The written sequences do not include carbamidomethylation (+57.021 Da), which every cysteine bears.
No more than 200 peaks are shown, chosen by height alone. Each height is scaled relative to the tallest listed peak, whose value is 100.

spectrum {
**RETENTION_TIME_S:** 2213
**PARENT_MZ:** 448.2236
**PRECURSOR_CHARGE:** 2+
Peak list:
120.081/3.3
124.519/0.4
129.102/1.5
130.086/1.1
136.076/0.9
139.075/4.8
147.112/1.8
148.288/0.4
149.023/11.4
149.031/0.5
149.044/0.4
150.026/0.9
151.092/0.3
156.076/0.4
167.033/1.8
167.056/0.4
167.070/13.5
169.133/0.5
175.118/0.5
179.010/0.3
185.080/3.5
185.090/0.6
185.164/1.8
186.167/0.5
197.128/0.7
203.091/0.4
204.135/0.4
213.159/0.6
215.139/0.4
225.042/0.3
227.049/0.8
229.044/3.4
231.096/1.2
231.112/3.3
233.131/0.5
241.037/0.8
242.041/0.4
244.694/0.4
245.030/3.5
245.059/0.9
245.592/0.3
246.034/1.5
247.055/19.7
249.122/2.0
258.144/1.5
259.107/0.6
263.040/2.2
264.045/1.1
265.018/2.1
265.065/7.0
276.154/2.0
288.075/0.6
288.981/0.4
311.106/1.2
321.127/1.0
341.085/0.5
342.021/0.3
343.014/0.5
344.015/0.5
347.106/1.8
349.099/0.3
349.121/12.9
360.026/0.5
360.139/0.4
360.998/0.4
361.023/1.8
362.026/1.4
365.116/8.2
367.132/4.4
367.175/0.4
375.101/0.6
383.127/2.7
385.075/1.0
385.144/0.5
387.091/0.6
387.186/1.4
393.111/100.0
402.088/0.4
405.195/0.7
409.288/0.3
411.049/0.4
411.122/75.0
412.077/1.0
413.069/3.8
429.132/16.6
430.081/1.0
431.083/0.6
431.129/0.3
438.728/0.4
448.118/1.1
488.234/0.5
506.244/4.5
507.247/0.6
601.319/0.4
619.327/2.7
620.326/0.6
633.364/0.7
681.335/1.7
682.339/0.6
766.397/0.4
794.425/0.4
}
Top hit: EFLTEEK, probable
PTMs: none | Molecular formula: C40H62N8O15 | Theoretical neutral mass: 894.4335 Da | Bonds covered: 6 of 6 | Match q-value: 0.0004 | Source protein: Ribosomal protein S6 kinase alpha-4 (RPS6KA4, O75676) | Protein positions: 185-191 | Observed mass: 894.433 Da
Interpreted peaks: 120.081 is Imm-F, 129.102 is y1-H2O, 130.086 is y1-NH3, 147.112 is y1, 249.122 is a2, 258.144 is y2-H2O, 259.107 is b2-H2O, 276.154 is y2, 387.186 is y3-H2O, 405.195 is y3, 488.234 is y4-H2O, 506.244 is y4, 507.247 is y4 M+1, 601.319 is y5-H2O, 619.327 is y5, 620.326 is y5 M+1, 766.397 is y6

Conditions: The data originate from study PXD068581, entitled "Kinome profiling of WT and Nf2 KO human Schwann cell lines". Source species: Homo sapiens. Proteins were subjected to digestion with trypsin. Recorded with HCD fragmentation (instrument: Q Exactive HF).